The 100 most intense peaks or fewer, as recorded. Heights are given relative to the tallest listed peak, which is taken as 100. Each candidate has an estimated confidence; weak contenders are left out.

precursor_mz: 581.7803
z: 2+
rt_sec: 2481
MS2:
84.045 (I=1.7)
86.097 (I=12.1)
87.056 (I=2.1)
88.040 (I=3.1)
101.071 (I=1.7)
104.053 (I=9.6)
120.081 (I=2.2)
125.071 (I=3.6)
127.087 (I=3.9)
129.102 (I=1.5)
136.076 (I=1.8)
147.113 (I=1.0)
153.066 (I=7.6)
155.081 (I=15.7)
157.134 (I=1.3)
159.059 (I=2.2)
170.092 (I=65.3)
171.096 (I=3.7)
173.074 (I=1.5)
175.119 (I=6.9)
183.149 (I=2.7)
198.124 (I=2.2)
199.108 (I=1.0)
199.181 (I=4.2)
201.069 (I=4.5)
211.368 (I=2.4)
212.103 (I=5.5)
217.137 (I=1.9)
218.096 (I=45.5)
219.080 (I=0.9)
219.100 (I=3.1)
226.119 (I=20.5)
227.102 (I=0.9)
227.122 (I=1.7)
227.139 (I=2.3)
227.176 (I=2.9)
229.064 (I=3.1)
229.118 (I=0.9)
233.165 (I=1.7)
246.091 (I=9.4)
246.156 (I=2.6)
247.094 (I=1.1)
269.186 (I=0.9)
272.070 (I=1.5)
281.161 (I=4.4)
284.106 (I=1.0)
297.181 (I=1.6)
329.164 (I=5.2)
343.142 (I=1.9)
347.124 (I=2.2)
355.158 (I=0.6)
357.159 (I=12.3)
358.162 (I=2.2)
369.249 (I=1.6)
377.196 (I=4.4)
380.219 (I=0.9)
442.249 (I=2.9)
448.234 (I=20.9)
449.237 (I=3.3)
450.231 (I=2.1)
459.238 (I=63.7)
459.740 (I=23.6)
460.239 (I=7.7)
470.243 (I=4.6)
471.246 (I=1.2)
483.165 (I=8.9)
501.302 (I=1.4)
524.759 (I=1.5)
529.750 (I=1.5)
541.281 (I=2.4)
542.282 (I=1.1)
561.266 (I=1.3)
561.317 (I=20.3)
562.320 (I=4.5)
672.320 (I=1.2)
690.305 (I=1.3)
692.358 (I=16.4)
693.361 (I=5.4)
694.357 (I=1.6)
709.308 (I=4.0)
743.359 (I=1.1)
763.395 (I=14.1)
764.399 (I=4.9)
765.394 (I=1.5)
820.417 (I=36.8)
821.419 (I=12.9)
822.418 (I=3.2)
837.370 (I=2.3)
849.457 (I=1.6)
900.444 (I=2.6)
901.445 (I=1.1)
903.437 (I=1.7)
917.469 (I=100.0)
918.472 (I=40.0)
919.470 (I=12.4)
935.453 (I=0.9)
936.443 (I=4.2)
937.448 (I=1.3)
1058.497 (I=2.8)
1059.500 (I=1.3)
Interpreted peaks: 175.119 y1 +R | 246.156 y2 +A | 377.196 y3 +M | 448.234 y4 +A | 561.317 y5 +I | 281.161 y5++ | 692.358 y6 +M | 763.395 y7 +A | 820.417 y8 +G | 917.469 y9 +P | 459.238 y9++ | 524.759 y10++ +M | 246.091 b2 +NM | 343.142 b3 +P | 900.444 y9-NH3 | 229.064 b2-NH3 | 87.056 a1 | 218.096 a2 | 127.087 int PG-CO | 155.081 int PG | 226.119 int PGA | 357.159 int MPGA | 470.243 int PGAMI | 541.281 int PGAMIA | 86.097 L/I immonium | 104.053 M immonium | 219.100 a2 M+1 | 227.122 int PGA M+1 | 247.094 b2 M+1 | 358.162 int MPGA M+1 | 449.237 y4 M+1 | 459.740 y9++ M+1 | 460.239 y9++ M+2 | 471.246 int PGAMI M+1 | 542.282 int PGAMIA M+1 | 562.320 y5 M+1 | 693.361 y6 M+1 | 764.399 y7 M+1 | 821.419 y8 M+1 | 822.418 y8 M+2 | 901.445 y9-NH3 M+1 | 918.472 y9 M+1 | 919.470 y9 M+2
Peptide candidates: {"NMPGAMIAMAR": "99%"}
Modified residues: none; Molecular formula: C47H83N15O13S3; Calculated monoisotopic mass: 1161.5457 Da; Precursor error: +0.3 ppm; Intensity explained: 75%; From protein: Dihydroxy-acid dehydratase (ilvD, P74689); Protein positions: 126-136; Organism: Synechocystis sp.; Neutral mass: 1161.546 Da; Residues the ladder does not order: none

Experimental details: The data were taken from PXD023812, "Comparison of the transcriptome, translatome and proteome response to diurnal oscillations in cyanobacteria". The biological source of the sample is Synechocystis sp. PCC 6803 substr. GT-I. Protease used: trypsin. Data were collected with HCD fragmentation on Q Exactive HF.